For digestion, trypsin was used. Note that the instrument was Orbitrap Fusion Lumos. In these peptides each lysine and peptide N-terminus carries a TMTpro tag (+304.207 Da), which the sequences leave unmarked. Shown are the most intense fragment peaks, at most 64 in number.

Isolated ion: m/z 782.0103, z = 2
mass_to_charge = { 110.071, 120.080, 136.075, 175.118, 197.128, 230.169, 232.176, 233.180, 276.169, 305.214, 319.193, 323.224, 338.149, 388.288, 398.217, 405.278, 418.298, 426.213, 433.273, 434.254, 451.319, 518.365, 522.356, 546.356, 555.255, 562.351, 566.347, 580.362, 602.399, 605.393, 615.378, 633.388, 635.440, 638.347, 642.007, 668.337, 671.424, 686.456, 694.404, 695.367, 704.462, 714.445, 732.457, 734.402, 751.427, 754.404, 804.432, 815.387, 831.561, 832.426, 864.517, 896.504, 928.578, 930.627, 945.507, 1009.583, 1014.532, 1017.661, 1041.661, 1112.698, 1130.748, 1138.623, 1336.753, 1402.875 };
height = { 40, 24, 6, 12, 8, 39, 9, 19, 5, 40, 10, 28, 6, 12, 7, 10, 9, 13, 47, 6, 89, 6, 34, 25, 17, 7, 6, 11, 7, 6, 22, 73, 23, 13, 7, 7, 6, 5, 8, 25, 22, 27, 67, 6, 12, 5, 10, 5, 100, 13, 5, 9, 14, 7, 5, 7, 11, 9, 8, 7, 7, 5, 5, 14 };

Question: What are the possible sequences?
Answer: QLSVPVIAK (prob. 99%)

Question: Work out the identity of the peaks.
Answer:
int. VP	197.13
tag ion	305.21
a(1)	405.28
b(1)	433.27
y(1)	451.32
a(2)	518.37
y(2)	522.36
b(2)	546.36
a(3)	605.39
b(3)-H2O	615.38
b(3)	633.39
y(3)	635.44
a(4)	704.46
b(4)-H2O	714.45
b(4)	732.46
y(5)	831.56
b(6)	928.58
y(6)	930.63
y(7)	1017.66
b(7)	1041.66
b(8)	1112.70
y(8)	1130.75

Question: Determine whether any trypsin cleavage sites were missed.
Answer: None present.